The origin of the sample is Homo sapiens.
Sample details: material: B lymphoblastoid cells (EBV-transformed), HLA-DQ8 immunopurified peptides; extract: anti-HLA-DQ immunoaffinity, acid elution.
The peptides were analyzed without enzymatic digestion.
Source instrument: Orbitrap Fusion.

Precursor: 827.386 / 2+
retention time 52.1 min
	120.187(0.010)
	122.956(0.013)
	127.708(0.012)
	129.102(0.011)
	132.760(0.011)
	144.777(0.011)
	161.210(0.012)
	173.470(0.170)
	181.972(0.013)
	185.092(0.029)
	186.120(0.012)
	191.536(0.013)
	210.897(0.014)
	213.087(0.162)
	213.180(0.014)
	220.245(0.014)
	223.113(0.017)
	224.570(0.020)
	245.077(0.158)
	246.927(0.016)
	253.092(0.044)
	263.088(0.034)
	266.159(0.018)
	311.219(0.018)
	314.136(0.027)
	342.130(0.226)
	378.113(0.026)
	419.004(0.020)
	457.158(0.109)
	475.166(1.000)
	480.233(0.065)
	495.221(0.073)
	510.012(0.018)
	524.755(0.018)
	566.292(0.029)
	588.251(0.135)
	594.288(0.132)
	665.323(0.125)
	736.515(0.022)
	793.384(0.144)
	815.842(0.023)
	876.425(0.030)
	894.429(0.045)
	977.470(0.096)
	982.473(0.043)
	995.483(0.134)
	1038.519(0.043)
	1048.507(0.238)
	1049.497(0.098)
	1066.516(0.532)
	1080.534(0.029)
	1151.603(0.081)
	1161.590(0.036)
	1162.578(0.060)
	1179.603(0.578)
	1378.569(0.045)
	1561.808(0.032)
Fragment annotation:
475.17	y_4
1179.60	b_11
1066.52	b_10
1048.51	b_10-H2O
342.13	internal PDE
213.09	internal PD
245.08	y_2-H2O
793.38	b_7
588.25	y_5
995.48	b_9
594.29	b_5
665.32	b_6
457.16	y_4-H2O
1049.50	b_10-NH3
977.47	b_9-H2O
1151.60	a_11
495.22	b_4
1162.58	b_11-NH3
894.43	b_8
253.09	b_2
1038.52	a_10
1161.59	b_11-H2O
263.09	y_2
876.43	b_8-H2O
566.29	a_5
185.09	internal PD-CO
378.11	y_3
524.76	b_10-H2O(2+)
Proposed peptide: HDLEVAQTTALPDED (near certain)
Share of listed intensity explained: 86%
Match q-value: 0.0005
Protein's organism: Homo sapiens
Order not shown by the fragments: H1-D2, L3-E4, E14-D15